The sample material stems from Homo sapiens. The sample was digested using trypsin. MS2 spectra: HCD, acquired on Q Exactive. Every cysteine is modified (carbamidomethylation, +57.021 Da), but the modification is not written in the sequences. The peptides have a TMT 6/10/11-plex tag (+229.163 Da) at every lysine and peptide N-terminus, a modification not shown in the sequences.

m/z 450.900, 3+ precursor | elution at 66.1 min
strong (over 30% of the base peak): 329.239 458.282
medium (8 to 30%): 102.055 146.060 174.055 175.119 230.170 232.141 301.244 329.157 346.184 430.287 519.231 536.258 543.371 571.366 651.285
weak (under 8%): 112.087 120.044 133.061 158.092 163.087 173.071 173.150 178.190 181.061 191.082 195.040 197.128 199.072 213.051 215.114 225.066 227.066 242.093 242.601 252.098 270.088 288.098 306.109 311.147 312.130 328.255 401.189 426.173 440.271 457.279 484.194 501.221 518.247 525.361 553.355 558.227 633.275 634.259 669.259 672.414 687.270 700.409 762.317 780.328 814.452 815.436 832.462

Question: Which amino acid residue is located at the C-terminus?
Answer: R, that is, arginine.

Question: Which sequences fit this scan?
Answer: VELEDW(+3.99)NGR [90%]

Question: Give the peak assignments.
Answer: 175.119 (y1) | 232.141 (y2) | 346.184 (y3) | 536.258 (y4) | 651.285 (y5) | 780.328 (y6) | 329.239 (b1) | 458.282 (b2) | 571.366 (b3) | 700.409 (b4) | 815.436 (b5) | 158.092 (y1-NH3) | 215.114 (y2-NH3) | 329.157 (y3-NH3) | 518.247 (y4-H2O) | 519.231 (y4-NH3) | 633.275 (y5-H2O) | 634.259 (y5-NH3) | 762.317 (y6-H2O) | 440.271 (b2-H2O) | 553.355 (b3-H2O) | 301.244 (a1) | 430.287 (a2) | 543.371 (a3) | 672.414 (a4) | 306.109 (DW(+3.99) internal) | 102.055 (imm(E)) | 112.087 (imm(R-NH3)) | 230.170 (whole tag)